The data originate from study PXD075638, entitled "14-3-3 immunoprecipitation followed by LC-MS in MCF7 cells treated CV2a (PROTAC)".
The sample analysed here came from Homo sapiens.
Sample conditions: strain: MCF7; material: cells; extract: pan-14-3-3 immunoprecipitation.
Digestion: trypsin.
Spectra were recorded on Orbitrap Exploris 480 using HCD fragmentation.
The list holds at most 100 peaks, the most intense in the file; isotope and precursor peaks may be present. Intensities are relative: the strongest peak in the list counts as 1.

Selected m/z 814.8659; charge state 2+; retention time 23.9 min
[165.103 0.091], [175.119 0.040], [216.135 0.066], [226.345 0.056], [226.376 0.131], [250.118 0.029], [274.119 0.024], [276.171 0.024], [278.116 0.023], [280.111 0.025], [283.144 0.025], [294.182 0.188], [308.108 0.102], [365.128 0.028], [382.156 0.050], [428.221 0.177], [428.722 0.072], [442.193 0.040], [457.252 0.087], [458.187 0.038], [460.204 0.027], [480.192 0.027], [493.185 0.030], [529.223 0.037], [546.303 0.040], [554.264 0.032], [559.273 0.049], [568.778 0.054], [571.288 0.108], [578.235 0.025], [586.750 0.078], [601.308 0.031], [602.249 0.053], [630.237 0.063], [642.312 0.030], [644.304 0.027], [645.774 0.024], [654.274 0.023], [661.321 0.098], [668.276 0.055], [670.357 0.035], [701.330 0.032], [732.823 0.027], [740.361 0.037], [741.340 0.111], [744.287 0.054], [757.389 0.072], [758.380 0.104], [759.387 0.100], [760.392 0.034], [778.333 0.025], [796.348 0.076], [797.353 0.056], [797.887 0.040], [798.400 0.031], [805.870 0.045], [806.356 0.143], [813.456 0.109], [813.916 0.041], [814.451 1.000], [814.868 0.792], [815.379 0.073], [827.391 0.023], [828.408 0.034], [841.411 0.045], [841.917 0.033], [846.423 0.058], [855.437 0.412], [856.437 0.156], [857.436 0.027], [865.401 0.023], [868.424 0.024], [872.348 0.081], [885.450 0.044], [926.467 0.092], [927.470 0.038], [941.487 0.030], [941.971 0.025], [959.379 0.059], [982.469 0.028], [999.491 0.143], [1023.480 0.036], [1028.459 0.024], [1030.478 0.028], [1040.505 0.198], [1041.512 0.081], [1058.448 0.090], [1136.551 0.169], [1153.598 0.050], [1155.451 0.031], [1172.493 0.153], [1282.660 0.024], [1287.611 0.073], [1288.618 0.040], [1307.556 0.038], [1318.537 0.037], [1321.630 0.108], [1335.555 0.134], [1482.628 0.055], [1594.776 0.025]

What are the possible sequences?
- FC[Carbamidomethyl]GQHNQSVNYFK [0.99]

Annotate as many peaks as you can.
814.868 (prec++), 294.182 (y2), 1136.551 (y9), 1172.493 (b10), 999.491 (y8), 806.356 (prec-NH3++), 1335.555 (b11), 741.340 (y12++), 571.288 (y4), 1321.630 (y11), 308.108 (b2), 661.321 (y11++), 1058.448 (b9), 872.348 (b7), 586.750 (b10++), 757.389 (y6), 959.379 (b8), 1482.628 (b12), 668.276 (b11++), 568.778 (y9++), 744.287 (b6), 805.870 (prec-H2O++), 885.450 (y7), 1307.556 (a11), 1318.537 (b11-NH3), 740.361 (y6-NH3), 670.357 (y5), 554.264 (y4-NH3), 493.185 (b4), 250.118 (internal NY-CO), 982.469 (y8-NH3), 365.128 (b3), 480.192 (b8++), 578.235 (b10-NH3++), 280.111 (a2), 868.424 (y7-NH3), 276.171 (y2-H2O), 278.116 (internal NY)

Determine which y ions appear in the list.
y2, y4, y5, y6, y7, y8, y9, y11 and y12.

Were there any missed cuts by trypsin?
The peptide contains none.

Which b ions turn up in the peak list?
b2, b3, b4, b6, b7, b8, b9, b10, b11 and b12.